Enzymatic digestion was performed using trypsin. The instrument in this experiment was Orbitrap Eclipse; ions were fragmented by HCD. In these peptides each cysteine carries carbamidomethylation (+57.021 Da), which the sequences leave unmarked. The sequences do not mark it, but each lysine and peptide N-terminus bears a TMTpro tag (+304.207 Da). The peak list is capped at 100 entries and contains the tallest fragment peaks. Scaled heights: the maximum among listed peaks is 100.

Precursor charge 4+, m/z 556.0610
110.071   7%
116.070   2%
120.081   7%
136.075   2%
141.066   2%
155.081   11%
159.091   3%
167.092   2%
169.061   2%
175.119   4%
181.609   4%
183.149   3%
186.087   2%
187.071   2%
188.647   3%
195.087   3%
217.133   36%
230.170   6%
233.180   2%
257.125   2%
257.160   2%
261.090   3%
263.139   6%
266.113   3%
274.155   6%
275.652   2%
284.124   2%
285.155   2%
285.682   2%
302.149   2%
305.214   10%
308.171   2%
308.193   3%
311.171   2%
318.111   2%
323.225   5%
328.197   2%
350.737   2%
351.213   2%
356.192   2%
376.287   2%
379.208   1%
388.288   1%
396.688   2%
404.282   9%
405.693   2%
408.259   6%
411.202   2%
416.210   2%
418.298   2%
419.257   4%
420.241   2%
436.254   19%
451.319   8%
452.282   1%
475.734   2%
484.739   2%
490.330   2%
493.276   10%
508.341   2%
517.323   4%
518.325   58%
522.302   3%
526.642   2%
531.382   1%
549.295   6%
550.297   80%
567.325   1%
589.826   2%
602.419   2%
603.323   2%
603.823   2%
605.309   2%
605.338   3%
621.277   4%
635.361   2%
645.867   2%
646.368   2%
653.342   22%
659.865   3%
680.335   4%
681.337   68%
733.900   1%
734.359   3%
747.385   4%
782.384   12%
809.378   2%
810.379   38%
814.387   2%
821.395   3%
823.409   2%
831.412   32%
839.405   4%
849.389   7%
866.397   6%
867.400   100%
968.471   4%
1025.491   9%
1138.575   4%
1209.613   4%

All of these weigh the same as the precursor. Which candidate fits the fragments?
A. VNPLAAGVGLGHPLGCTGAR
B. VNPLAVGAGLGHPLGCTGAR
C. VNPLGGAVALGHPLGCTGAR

C, i.e. VNPLGGAVALGHPLGCTGAR. Matching b and y ions: 12 for A, 12 for B and 14 for C.

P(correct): 99%
Peak assignments: 518.33 (b2+), 831.41 (y8+), 305.21 (cleaved tag), 1025.49 (y10+), 404.28 (b1+), 110.07 (H immonium), 1209.61 (y12+), 175.12 (y1+), 747.39 (y16++), 1138.58 (y11+), 968.47 (y9+), 621.28 (y6+), 734.36 (y7+), 376.29 (a1+), 416.21 (y8++), 484.74 (y9++), 186.09 (internal GGA), 490.33 (a2+), 605.31 (y12++), 814.39 (y8-NH3+), 308.17 (internal LGH), 475.73 (y9-H2O++), 285.16 (internal GGAV), 379.21 (internal ALGH)